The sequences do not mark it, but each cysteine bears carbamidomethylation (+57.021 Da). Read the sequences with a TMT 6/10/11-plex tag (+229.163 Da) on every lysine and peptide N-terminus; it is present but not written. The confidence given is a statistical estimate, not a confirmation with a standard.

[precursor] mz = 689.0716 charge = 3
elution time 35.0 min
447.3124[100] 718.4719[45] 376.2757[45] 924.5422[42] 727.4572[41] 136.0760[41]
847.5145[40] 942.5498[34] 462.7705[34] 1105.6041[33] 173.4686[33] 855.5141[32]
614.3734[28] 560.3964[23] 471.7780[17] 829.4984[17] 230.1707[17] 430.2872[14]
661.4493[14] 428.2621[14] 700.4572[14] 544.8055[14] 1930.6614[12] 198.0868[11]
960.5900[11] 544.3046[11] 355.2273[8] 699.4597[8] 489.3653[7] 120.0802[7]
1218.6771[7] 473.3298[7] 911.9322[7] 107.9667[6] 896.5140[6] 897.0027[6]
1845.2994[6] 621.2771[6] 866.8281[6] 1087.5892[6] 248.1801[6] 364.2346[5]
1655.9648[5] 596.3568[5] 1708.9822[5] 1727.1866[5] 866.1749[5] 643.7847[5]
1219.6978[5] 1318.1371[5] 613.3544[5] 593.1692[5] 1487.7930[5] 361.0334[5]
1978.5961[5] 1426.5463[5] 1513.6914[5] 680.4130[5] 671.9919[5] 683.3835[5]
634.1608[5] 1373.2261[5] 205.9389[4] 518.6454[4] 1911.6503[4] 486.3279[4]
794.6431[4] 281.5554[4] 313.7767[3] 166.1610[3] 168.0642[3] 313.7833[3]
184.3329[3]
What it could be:
1. SLPSIQSYIEGTIAK (confidence 99%)
PTMs: only the fixed ones | Molecular formula: C88[13C]8H159N19[15N]2O28 | Monoisotopic mass: 2064.1873 Da | Explained intensity: 64% | Cleavages seen: 12 of 14 | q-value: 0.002 | Protein: Dynamin-related GTPase (CHLRE_05g245950v5, A0A2K3DS62) | Precursor neutral mass: 2064.193 Da | Residues the ladder does not order: S1-L2, P3-S4
Assignments: 136.0760 = Imm-Y | 230.1707 = cleaved tag | 376.2757 = y1+ | 430.2872 = b2+ | 447.3124 = y2+ | 560.3964 = y3+ | 596.3568 = b4-H2O+ | 614.3734 = b4+ | 661.4493 = y4+ | 683.3835 = p-NH3+++ | 699.4597 = a5+ | 700.4572 = y5-H2O+ | 718.4719 = y5+ | 727.4572 = b5+ | 829.4984 = y6-H2O+ | 847.5145 = y6+ | 855.5141 = b6+ | 924.5422 = b7-H2O+ | 942.5498 = b7+ | 960.5900 = y7+ | 1087.5892 = b8-H2O+ | 1105.6041 = b8+ | 1218.6771 = b9+ | 1487.7930 = b12-H2O+

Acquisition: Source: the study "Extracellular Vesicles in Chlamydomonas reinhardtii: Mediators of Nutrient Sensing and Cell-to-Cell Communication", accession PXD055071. The sample material stems from Chlamydomonas reinhardtii. Sample conditions: material: extracellular vesicles from culture medium. Proteolysis was carried out with trypsin. Acquisition details: instrument Orbitrap Fusion, fragmentation HCD.